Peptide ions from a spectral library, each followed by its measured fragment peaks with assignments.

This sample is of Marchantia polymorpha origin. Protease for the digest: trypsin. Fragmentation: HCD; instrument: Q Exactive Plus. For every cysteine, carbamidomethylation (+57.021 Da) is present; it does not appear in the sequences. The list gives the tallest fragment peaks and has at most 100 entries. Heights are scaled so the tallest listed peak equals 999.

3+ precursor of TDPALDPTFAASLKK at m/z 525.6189
101.071 (136) | 102.055 (75) | 104.053 (54) | 106.952 (47) | 115.087 (64) |
118.642 (56) | 120.081 (999) "immonium F" | 129.065 (324) | 129.102 (646) "y1-H2O" | 130.065 (96) |
130.086 (170) "y1-NH3" | 136.075 (240) | 140.927 (48) | 141.102 (379) | 143.081 (50) |
143.118 (53) | 145.061 (83) | 145.096 (166) | 147.112 (206) "y1" | 153.066 (61) |
155.081 (47) | 157.133 (134) | 159.076 (64) | 159.091 (67) | 169.083 (55) |
169.097 (763) | 170.937 (48) | 171.076 (606) | 171.099 (50) | 171.113 (76) |
173.055 (110) | 175.118 (111) | 187.107 (60) | 189.086 (621) "a2" | 197.127 (64) |
199.070 (73) "b2-H2O" | 199.107 (98) | 199.180 (102) | 201.123 (142) | 213.086 (89) |
215.139 (90) | 217.081 (559) "b2" | 219.148 (172) | 229.118 (85) | 235.144 (53) |
242.185 (119) | 244.164 (83) | 247.091 (54) | 247.144 (85) | 248.163 (56) |
265.142 (49) | 266.352 (50) | 266.777 (61) | 272.172 (61) | 273.683 (52) "y5^2" |
275.154 (152) | 275.207 (131) "y2" | 282.180 (194) "PAL internal" | 284.124 (88) "DPA internal" | 284.158 (80) |
287.239 (50) | 300.154 (95) "ALD internal" | 309.200 (78) "y6^2" | 315.201 (67) | 362.685 (74) |
382.738 (82) "y7^2" | 397.207 (873) "DPAL internal" | 407.211 (72) | 412.145 (50) | 420.291 (50) |
447.590 (89) | 453.595 (288) "y13^3" | 458.231 (55) | 475.321 (211) "y4" | 481.786 (382) "y9^2" |
516.274 (52) | 530.714 (47) | 539.297 (107) "y10^2" | 546.360 (345) "y5" | 551.279 (47) |
577.293 (154) | 595.306 (191) "PALDPT internal" | 595.844 (72) "y11^2" | 602.326 (66) | 617.396 (381) "y6" |
631.355 (87) "y12^2" | 670.877 (59) "y13-H2O^2" | 679.884 (332) "y13^2" | 704.374 (89) | 742.371 (113) |
764.462 (340) "y7" | 785.374 (61) | 803.446 (133) | 813.404 (48) | 944.538 (62) |
962.564 (574) "y9" | 1067.539 (60) | 1077.585 (221) "y10" | 1190.654 (119) | 1261.695 (77) "y12"
Confidence: 0.99

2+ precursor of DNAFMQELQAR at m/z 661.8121
101.071 (52) "immonium Q" | 102.055 (28) "immonium E" | 104.053 (54) "immonium M" | 113.612 (31) | 115.087 (92) |
120.081 (315) "immonium F" | 127.087 (38) | 129.102 (45) | 130.086 (26) | 136.076 (49) |
143.082 (55) | 143.118 (38) | 147.113 (68) | 155.081 (103) | 158.092 (32) "y1-NH3" |
171.149 (300) | 175.119 (177) "y1" | 183.149 (45) | 185.056 (63) | 186.087 (29) "NA internal" |
187.071 (33) | 191.117 (64) "AF-CO internal" | 195.040 (31) | 198.123 (33) | 199.144 (254) |
200.103 (52) "QA internal" | 202.082 (75) "a2" | 211.144 (40) | 212.066 (69) "b2-H2O" | 213.050 (73) "b2-NH3" |
215.139 (44) | 219.112 (55) "AF internal" | 226.118 (127) | 230.077 (972) "b2" | 242.149 (39) "LQ internal" |
244.093 (38) | 246.156 (147) "y2" | 248.160 (38) | 251.121 (44) "FM-CO internal" | 256.092 (45) |
260.105 (32) "MQ internal" | 261.160 (31) | 266.077 (32) | 270.181 (177) | 271.139 (26) |
273.118 (57) "a3" | 279.117 (29) "FM internal" | 283.103 (76) "b3-H2O" | 284.087 (87) "b3-NH3" | 288.202 (67) |
299.171 (30) | 301.114 (796) "b3" | 315.131 (30) | 316.130 (28) | 341.218 (32) |
357.186 (31) "y3-NH3" | 362.167 (30) | 363.698 (37) "y6-H2O^2" | 370.245 (35) | 374.214 (157) "y3" |
385.149 (28) | 386.165 (46) | 391.235 (63) | 403.161 (174) | 420.188 (65) "a4" |
431.153 (71) "b4-NH3" | 438.224 (41) "y7^2" | 448.181 (123) "b4" | 487.299 (224) "y4" | 489.763 (30) |
529.339 (88) | 549.818 (92) | 616.341 (333) "y5" | 726.382 (45) "y6-H2O" | 727.371 (79) "y6-NH3" |
739.481 (415) | 744.399 (615) "y6" | 752.398 (139) | 759.420 (28) | 840.398 (43) |
841.369 (26) | 854.508 (126) | 858.412 (38) "y7-NH3" | 874.460 (29) | 875.438 (999) "y7" |
888.500 (76) | 925.532 (46) | 977.495 (60) | 978.511 (50) | 982.565 (239) |
988.430 (30) | 1005.487 (33) "y8-NH3" | 1021.528 (33) | 1022.507 (532) "y8" | 1053.611 (121) |
1070.590 (31) | 1093.546 (155) "y9" | 1098.622 (39) | 1124.634 (232) | 1218.544 (35)
Confidence: 0.99

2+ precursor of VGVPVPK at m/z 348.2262
101.108 (14) "immonium K" | 115.050 (46) | 115.087 (13) | 120.081 (62) | 129.102 (132) "a2" |
130.086 (42) "y1-NH3" | 143.117 (51) | 147.113 (92) "y1" | 157.097 (163) "b2" | 169.133 (91) "VP-CO internal" |
175.120 (14) | 176.107 (12) | 197.128 (93) "VP internal" | 201.123 (46) | 209.127 (13) |
211.144 (59) | 220.647 (46) "y4^2" | 226.154 (121) "y2-H2O" | 227.139 (11) "y2-NH3" | 244.165 (999) "y2" |
248.160 (62) | 254.149 (63) "GVP internal" | 256.166 (29) "b3" | 270.180 (15) "y5^2" | 280.128 (12) |
288.202 (30) | 325.223 (30) "y3-H2O" | 343.234 (26) "y3" | 353.218 (43) "b4" | 395.228 (18) |
440.286 (307) "y4" | 467.259 (23) | 511.259 (11) | 526.248 (13) | 539.354 (46) "y5" |
580.278 (31) | 596.375 (270) "y6"
Confidence: 0.99

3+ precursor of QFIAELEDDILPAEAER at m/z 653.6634
102.055 (63) "immonium E" | 110.071 (14) | 110.412 (14) | 120.080 (120) "immonium F" | 129.102 (31) |
136.075 (44) | 141.101 (38) "PA-CO internal" | 143.117 (17) | 147.112 (23) | 155.080 (14) |
159.090 (16) | 169.096 (49) "PA internal" | 170.686 (14) | 175.118 (67) "y1" | 183.148 (21) |
185.128 (15) "IA internal" | 185.164 (22) | 187.142 (18) | 201.085 (51) "AE internal" | 201.122 (49) "DI-CO internal" |
211.145 (15) | 213.160 (17) | 215.138 (25) "EL-CO internal" | 227.064 (15) | 229.115 (23) "DI internal" |
231.060 (25) "DD internal" | 231.111 (15) | 243.132 (16) "EL internal" | 248.138 (16) "a2" | 265.117 (27) |
267.148 (33) | 267.275 (15) | 275.100 (16) | 276.132 (37) "b2" | 293.110 (15) |
294.939 (13) | 295.143 (21) | 298.137 (17) "PAE internal" | 314.170 (31) "IAE internal" | 336.667 (322) "y6^2" |
342.091 (30) "EDD-H2O internal" | 344.144 (25) "DDI internal" | 344.192 (16) | 360.100 (20) "EDD internal" | 364.714 (29) |
372.189 (39) "b3-NH3" | 375.150 (12) | 375.196 (63) "y3" | 383.191 (23) | 389.215 (43) "b3" |
393.209 (37) "y7^2" | 409.164 (13) | 416.214 (23) | 419.587 (17) | 431.973 (13) |
442.237 (17) | 443.225 (47) "b4-NH3" | 450.263 (15) | 455.171 (16) | 460.253 (27) "b4" |
466.230 (14) | 473.183 (57) "LEDD internal" | 486.236 (15) | 487.216 (19) "y4-NH3" | 504.238 (64) "y4" |
526.211 (14) | 564.937 (15) | 571.284 (37) "b5-H2O" | 572.266 (68) "b5-NH3" | 575.273 (95) "y5" |
586.255 (17) | 589.297 (85) "b5" | 602.231 (16) | 655.301 (18) "y6-NH3" | 672.327 (999) "y6" |
684.360 (15) "b6-H2O" | 684.740 (16) | 685.350 (30) "b6-NH3" | 702.377 (71) "b6" | 703.362 (20) |
728.423 (46) | 767.397 (14) "y7-H2O" | 785.414 (198) "y7" | 786.434 (76) | 814.392 (16) "b7-NH3" |
831.420 (25) "b7" | 871.404 (15) | 898.506 (18) | 899.510 (37) | 968.612 (14) |
970.567 (18) | 1014.528 (30) | 1043.465 (71) "b9-H2O" | 1061.472 (182) "b9" | 1066.177 (18) |
1068.665 (17) | 1069.623 (16) | 1174.562 (20) "b10" | 1175.552 (20) | 2002.703 (14)
Confidence: 0.99

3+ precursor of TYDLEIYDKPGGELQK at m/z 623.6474
101.071 (76) "immonium Q" | 102.055 (20) "immonium E" | 120.081 (23) | 129.102 (194) "y1-H2O" | 130.086 (48) "y1-NH3" |
136.075 (213) "immonium Y" | 143.118 (21) | 147.112 (102) "y1" | 174.091 (15) | 183.113 (11) |
187.071 (14) "GE internal" | 187.144 (70) | 192.101 (38) | 193.096 (31) | 197.127 (17) |
199.180 (127) | 200.139 (12) | 201.123 (137) "DL-CO internal" | 215.138 (70) "LE-CO internal" | 219.112 (12) |
225.122 (12) "LE-H2O internal" | 226.117 (35) | 227.175 (43) | 229.118 (155) "DL internal" | 237.123 (999) "a2" |
240.134 (13) | 242.150 (14) "LQ internal" | 243.133 (90) "LE internal" | 244.128 (45) "DK internal" | 249.159 (19) "IY-CO internal" |
251.102 (16) "YD-CO internal" | 257.160 (17) "y2-H2O" | 258.144 (40) "y2-NH3" | 260.196 (11) | 265.117 (133) "b2" |
275.171 (30) "y2" | 277.153 (14) "IY internal" | 279.096 (58) "YD internal" | 284.196 (13) | 299.138 (38) |
300.153 (18) "GEL internal" | 315.129 (12) | 327.132 (14) | 330.165 (14) | 341.144 (15) "PGGE internal" |
356.216 (18) "LEI internal" | 358.160 (242) "DLE internal" | 362.133 (17) "b3-H2O" | 364.700 (28) "y7^2" | 380.144 (179) "b3" |
388.254 (27) "y3" | 389.181 (11) | 392.181 (35) "YDL internal" | 407.192 (26) "YDK internal" | 413.238 (13) |
428.747 (31) "y8^2" | 443.248 (12) | 454.227 (16) "PGGEL internal" | 471.245 (54) "DLEI internal" | 486.258 (16) "y9^2" |
493.225 (13) "b4" | 503.213 (11) | 521.221 (36) "YDLE internal" | 567.791 (95) "y10^2" | 575.283 (12) |
582.291 (15) "PGGELQ internal" | 604.257 (13) "b5-H2O" | 631.341 (30) "y6" | 634.307 (22) | 679.850 (39) "y12-H2O^2" |
688.854 (130) "y12^2" | 710.380 (23) "y7-H2O" | 711.368 (17) "y7-NH3" | 719.350 (19) | 720.351 (19) |
728.391 (348) "y7" | 745.396 (100) "y13^2" | 793.908 (21) "y14-H2O^2" | 794.397 (28) "y14-NH3^2" | 802.910 (318) "y14^2" |
814.421 (30) | 827.888 (25) | 832.435 (19) | 833.435 (21) | 856.485 (79) "y8" |
860.408 (22) | 877.437 (12) | 884.440 (51) "y15^2" | 920.422 (26) | 971.512 (102) "y9" |
988.475 (22) | 1018.500 (35) | 1019.507 (128) | 1102.539 (14) | 1116.553 (11) |
1132.582 (18) | 1134.575 (171) "y10" | 1247.659 (45) "y11" | 1248.646 (19) | 1376.705 (21) "y12"
Confidence: 0.99

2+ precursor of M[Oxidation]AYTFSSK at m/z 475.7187
102.055 (80) | 120.081 (154) "immonium F" | 127.087 (350) | 129.066 (39) | 129.102 (490) "y1-H2O" |
130.032 (45) | 130.086 (272) "y1-NH3" | 136.076 (677) "immonium Y" | 141.065 (42) | 143.118 (353) |
146.061 (38) | 147.113 (483) "y1" | 148.042 (38) | 155.081 (125) "b2-CH4SO" | 159.076 (42) |
167.055 (62) | 167.081 (48) | 171.113 (297) | 173.092 (65) | 174.058 (37) |
175.119 (207) | 186.123 (39) | 191.084 (849) "a2" | 195.076 (60) | 200.139 (42) |
201.087 (71) | 201.124 (37) | 205.064 (77) | 216.134 (112) "y2-H2O" | 218.150 (272) |
219.079 (287) "b2" | 221.127 (42) | 225.042 (54) | 229.118 (39) | 230.076 (62) |
230.125 (40) | 233.131 (43) | 234.145 (335) "y2" | 235.108 (47) | 239.094 (149) |
245.092 (189) | 246.181 (37) | 249.122 (60) | 258.123 (133) | 259.073 (88) |
265.118 (64) | 273.086 (52) | 288.201 (100) | 290.113 (69) | 290.149 (126) |
295.104 (92) | 299.062 (86) | 303.166 (41) "y3-H2O" | 318.144 (231) "b3-CH4SO" | 321.176 (426) "y3" |
328.129 (53) | 329.158 (50) | 336.156 (63) "AYT internal" | 346.138 (39) | 369.120 (90) |
375.198 (68) | 382.141 (154) "b3" | 391.201 (89) | 394.176 (43) "YTF-H2O internal" | 398.188 (35) |
405.176 (36) | 407.192 (287) | 412.185 (133) "YTF internal" | 432.242 (49) | 434.197 (37) |
434.712 (148) | 443.718 (999) "precursor-CH4SO^2" | 450.237 (50) "y4-H2O" | 467.204 (176) "precursor-NH3^2" | 468.245 (361) "y4" |
488.282 (46) | 493.207 (56) | 506.272 (47) | 551.280 (52) "y5-H2O" | 569.292 (646) "y5" |
575.314 (126) | 580.242 (39) | 586.330 (129) | 587.342 (41) | 635.284 (43) |
644.373 (70) | 650.331 (168) | 651.324 (38) | 674.383 (112) | 691.343 (47) |
714.346 (79) "y6-H2O" | 715.370 (188) | 722.314 (40) | 732.355 (619) "y6" | 779.372 (168) |
786.410 (89) | 795.361 (90) | 803.392 (270) "y7" | 813.377 (598) | 850.406 (121)
Confidence: 0.99